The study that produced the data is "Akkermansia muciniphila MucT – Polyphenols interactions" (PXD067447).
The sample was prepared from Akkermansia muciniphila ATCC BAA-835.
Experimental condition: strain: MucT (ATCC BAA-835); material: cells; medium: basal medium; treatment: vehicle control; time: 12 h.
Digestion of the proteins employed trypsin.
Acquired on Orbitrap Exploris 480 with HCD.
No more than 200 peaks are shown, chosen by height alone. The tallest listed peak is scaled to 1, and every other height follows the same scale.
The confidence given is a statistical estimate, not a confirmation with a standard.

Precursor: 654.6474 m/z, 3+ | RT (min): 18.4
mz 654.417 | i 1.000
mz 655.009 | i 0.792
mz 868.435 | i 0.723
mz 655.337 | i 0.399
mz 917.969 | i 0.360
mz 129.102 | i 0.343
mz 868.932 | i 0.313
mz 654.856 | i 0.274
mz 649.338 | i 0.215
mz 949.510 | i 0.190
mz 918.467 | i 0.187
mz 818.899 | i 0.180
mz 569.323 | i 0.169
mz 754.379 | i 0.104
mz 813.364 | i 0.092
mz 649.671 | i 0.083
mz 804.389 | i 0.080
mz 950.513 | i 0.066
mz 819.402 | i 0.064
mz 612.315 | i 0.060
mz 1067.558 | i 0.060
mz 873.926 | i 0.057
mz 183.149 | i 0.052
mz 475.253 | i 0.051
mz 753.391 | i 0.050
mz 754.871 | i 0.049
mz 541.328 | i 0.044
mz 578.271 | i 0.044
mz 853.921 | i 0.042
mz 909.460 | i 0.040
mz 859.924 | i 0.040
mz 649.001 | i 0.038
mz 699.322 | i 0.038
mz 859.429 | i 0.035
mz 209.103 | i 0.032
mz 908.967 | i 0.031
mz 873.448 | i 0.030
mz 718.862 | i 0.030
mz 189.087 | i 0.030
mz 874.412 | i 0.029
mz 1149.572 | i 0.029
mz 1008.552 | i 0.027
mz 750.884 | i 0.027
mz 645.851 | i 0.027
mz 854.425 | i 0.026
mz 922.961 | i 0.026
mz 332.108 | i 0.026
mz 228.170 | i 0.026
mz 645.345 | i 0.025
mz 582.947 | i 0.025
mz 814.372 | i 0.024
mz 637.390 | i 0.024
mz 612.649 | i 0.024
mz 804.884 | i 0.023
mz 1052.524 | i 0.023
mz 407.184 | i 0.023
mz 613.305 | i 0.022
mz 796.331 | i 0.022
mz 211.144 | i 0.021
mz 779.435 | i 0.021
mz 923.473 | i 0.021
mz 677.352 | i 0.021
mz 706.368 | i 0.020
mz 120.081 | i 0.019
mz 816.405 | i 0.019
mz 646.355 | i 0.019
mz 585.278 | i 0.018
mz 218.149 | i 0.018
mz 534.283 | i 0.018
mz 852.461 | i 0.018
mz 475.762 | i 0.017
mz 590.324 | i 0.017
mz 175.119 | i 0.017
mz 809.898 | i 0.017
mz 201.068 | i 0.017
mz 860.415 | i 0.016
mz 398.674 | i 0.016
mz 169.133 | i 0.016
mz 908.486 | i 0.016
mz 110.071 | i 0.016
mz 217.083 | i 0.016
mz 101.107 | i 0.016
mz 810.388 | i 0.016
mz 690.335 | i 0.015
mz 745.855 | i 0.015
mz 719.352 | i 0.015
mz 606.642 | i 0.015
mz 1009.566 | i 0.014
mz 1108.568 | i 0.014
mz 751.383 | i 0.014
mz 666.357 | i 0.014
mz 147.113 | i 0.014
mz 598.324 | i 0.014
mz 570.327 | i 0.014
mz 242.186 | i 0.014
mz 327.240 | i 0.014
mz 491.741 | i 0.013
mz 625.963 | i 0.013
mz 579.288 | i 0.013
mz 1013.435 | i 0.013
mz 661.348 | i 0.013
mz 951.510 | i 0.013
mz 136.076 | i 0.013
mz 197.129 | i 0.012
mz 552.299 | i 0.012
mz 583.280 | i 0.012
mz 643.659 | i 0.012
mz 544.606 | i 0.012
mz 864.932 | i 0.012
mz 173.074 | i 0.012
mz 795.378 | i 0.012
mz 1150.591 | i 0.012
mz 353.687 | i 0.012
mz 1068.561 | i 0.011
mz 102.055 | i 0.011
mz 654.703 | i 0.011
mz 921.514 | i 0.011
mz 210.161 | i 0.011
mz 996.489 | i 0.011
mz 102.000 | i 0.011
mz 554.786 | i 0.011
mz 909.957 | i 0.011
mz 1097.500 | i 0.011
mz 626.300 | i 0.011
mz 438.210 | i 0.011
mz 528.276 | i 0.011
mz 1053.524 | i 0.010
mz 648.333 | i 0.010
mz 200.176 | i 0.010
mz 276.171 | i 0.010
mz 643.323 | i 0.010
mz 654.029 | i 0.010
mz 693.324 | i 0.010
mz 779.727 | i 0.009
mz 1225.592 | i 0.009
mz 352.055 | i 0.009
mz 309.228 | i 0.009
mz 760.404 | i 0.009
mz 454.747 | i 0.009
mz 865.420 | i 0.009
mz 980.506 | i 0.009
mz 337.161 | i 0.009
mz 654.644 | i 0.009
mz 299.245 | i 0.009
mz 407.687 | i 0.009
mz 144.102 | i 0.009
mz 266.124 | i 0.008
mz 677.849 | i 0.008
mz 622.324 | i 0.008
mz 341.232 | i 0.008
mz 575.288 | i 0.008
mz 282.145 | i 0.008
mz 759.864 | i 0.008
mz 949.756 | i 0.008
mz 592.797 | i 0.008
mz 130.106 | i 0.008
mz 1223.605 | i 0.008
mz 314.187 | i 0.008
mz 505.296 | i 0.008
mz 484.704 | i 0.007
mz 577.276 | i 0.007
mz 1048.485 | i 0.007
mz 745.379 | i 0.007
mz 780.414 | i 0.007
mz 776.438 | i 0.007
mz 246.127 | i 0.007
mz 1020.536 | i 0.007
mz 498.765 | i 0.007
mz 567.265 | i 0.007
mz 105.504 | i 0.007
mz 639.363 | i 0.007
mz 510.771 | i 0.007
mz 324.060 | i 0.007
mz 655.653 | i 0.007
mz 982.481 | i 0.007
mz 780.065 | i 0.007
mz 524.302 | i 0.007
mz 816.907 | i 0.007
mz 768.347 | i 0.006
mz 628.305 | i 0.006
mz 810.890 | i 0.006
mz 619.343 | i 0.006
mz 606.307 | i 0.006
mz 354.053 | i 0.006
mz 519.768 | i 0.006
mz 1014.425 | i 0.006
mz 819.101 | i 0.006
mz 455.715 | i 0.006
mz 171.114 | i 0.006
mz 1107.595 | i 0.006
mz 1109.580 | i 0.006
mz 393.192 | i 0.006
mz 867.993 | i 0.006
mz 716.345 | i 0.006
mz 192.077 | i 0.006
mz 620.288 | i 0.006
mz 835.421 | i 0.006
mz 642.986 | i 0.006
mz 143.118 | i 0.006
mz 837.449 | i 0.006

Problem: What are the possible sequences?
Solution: AHGATFNNPCPVYDAKTR
ID confidence: 99%

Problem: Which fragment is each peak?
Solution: y1 +R (175.119), y2 +T (276.171), y5 +DAK (590.324), y6 +Y (753.391), y7 +V (852.461), y8 +P (949.510), y8++ (475.253), y9 +C (1052.524), y10 +P (1149.572), y10++ (575.288), b2 +AH (209.103), b3 +G (266.124), b4 +A (337.161), b5 +T (438.210), b6 +F (585.278), b7 +N (699.322), b8 +N (813.364), b8++ (407.184), b9++ +P (455.715), b10 +C (1013.435), y14-H2O++ (804.389), b6-H2O (567.265), b8-NH3 (796.331), b8-NH3++ (398.674), prec+++ (654.644), imm(K) (101.107), imm(H) (110.071), imm(F) (120.081), imm(Y) (136.076), b8++ isotope (407.687), y14-H2O++ isotope (804.884), b8 isotope (814.372), y8 isotope (950.513), y8 2nd isotope (951.510), y9 isotope (1053.524)
Likely co-fragmented peptide: KVVEAGRDAEELYREAK, charge 3, m/z 655.02; its peaks: y1 (147.113), y2 (218.149), b2 (228.170), b3 (327.240), y5 (666.357), y7 (908.486), y9 (1108.568)